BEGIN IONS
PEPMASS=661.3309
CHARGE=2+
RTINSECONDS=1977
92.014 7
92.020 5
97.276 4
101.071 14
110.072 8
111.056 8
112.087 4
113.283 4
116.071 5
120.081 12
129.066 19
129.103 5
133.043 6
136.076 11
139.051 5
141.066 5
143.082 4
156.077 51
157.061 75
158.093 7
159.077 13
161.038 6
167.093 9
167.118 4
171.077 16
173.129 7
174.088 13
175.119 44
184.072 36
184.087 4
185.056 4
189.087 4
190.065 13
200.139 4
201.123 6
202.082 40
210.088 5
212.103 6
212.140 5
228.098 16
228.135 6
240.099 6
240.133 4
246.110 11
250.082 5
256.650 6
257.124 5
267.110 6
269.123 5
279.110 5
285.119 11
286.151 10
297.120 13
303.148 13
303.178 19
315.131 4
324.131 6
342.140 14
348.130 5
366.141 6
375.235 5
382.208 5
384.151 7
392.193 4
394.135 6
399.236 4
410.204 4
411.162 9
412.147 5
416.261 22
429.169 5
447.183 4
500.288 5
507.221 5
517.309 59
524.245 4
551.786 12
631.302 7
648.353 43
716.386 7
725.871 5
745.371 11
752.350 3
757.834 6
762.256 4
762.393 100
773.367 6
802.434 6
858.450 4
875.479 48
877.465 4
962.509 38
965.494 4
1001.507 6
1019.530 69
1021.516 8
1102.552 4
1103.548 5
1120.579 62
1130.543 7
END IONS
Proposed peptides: no confident match

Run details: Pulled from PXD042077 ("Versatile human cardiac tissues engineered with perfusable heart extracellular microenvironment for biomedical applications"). The origin of the sample is Sus scrofa domesticus. The sample: material: decellularized heart extracellular matrix hydrogel. For digestion, trypsin was used. Data were collected with HCD fragmentation on Q Exactive HF.